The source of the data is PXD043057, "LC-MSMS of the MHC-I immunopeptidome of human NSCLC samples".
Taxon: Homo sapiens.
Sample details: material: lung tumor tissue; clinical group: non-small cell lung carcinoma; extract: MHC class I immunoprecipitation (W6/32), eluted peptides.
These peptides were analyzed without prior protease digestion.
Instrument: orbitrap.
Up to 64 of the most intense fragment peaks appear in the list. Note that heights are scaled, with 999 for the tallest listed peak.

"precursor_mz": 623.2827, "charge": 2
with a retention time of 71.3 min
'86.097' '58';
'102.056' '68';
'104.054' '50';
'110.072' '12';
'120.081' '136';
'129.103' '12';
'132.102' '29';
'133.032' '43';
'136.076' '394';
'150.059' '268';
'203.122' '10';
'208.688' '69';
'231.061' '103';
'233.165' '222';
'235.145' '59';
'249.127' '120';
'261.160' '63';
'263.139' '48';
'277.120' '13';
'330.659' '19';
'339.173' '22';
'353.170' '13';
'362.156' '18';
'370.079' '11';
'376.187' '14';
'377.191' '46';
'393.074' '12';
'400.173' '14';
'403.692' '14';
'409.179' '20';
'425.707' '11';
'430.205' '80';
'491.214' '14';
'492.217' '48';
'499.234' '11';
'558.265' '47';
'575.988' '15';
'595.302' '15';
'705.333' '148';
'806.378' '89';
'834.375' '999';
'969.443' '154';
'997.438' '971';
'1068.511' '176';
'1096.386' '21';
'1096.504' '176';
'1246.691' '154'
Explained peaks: 150.059 = y1; 249.127 = y2; 430.205 = b4; 558.265 = b5; 705.333 = b6; 353.170 = b6(2+); 834.375 = b7; 997.438 = b8; 1096.504 = b9; 409.179 = b7-NH3(2+); 806.378 = a7; 969.443 = a8; 1068.511 = a9; 235.145 = internal YV-CO; 263.139 = internal YV; 277.120 = internal FE; 102.056 = imm E; 104.054 = imm M; 120.081 = imm F; 136.076 = imm Y
Peptide call: SRADQFEYVM 0.99
Elemental formula: C54H80N14O18S
Precursor mass error: +1.0 ppm
Matched intensity: 79%
Bond coverage: 6 of 9
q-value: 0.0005
Taxon: Homo sapiens
Order not fixed by the main ion series: S1-D4